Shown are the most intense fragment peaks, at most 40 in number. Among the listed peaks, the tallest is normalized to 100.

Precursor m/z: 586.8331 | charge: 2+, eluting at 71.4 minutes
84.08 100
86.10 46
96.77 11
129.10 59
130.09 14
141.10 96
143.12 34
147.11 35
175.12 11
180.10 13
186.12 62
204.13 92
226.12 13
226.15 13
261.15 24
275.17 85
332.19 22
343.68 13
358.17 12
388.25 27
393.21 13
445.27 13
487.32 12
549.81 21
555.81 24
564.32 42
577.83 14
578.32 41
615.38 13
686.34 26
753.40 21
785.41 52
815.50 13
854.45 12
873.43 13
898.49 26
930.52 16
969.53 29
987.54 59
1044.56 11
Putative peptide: K[Carbamidomethyl]GDTVQVIAGK (55%); alternatively [Carbamidomethyl]-KGDTVQVIAGK (15%); alternatively something unlisted (30%)
These differ only in where the modification sits.
Neutral mass: 1171.652 Da
Peak labels for the first candidate: 84.08: K-NH3 immonium; 86.10: L/I immonium; 129.10: y1-H2O; 130.09: y1-NH3; 147.11: y1; 186.12: y2-H2O; 204.13: y2; 226.12: b2-NH3; 275.17: y3; 343.68: b6++; 358.17: b3; 388.25: y4; 393.21: b7++; 487.32: y5; 577.83: precursor-H2O++; 578.32: precursor-NH3++; 615.38: y6; 686.34: b6; 785.41: b7; 815.50: y8; 898.49: b8; 930.52: y9; 969.53: b9; 987.54: y10

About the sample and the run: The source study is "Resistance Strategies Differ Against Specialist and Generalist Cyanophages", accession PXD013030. Conditions of this sample: organism: Synechococcus; treatment: cyanophage infection. Proteolytic enzyme: trypsin. MS instrument: Q Exactive | fragmentation: HCD.